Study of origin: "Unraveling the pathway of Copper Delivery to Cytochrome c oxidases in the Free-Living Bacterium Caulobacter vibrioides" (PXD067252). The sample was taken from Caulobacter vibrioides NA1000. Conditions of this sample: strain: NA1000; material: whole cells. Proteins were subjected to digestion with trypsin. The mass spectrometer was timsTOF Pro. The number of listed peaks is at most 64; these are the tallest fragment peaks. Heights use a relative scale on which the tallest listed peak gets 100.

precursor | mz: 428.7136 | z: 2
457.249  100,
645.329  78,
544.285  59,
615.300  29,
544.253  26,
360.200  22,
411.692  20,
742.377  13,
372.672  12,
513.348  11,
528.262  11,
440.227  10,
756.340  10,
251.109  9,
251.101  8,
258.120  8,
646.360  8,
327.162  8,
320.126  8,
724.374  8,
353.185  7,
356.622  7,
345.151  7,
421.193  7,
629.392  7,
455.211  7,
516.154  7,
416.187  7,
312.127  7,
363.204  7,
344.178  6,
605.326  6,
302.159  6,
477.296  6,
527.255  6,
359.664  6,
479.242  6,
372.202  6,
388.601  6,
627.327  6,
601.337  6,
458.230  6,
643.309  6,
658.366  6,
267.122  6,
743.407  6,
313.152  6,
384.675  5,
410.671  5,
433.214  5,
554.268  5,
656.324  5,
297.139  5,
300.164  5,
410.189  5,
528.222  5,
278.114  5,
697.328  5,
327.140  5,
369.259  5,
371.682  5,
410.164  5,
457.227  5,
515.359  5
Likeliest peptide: NPTSPGQR
Match confidence: high, 90%
Modifications: none
Error: -8.4 ppm
Observed mass: 855.413 Da
Order not fixed by the main ion series: Q7-R8
Annotation:
457.249  100 y4,
645.329  78 y6,
544.285  59 y5,
615.300  29 ?,
544.253  26 ?,
360.200  22 y3,
411.692  20 ?,
742.377  13 y7,
372.672  12 ?,
513.348  11 ?,
528.262  11 ?,
440.227  10 y4-17,
756.340  10 ?,
251.109  9 ?,
251.101  8 ?,
258.120  8 ?,
646.360  8 ?,
327.162  8 ?,
320.126  8 ?,
724.374  8 y7-18,
353.185  7 ?,
356.622  7 ?,
345.151  7 ?,
421.193  7 ?,
629.392  7 ?,
455.211  7 ?,
516.154  7 ?,
416.187  7 ?,
312.127  7 ?,
363.204  7 ?,
344.178  6 ?,
605.326  6 ?,
302.159  6 ?,
477.296  6 ?,
527.255  6 y5-17,
359.664  6 ?,
479.242  6 ?,
372.202  6 ?,
388.601  6 ?,
627.327  6 y6-18,
601.337  6 ?,
458.230  6 ?,
643.309  6 ?,
658.366  6 ?,
267.122  6 ?,
743.407  6 ?,
313.152  6 b3,
384.675  5 ?,
410.671  5 ?,
433.214  5 ?,
554.268  5 b6,
656.324  5 ?,
297.139  5 ?,
300.164  5 ?,
410.189  5 ?,
528.222  5 ?,
278.114  5 ?,
697.328  5 ?,
327.140  5 ?,
369.259  5 ?,
371.682  5 ?,
410.164  5 ?,
457.227  5 ?,
515.359  5 ?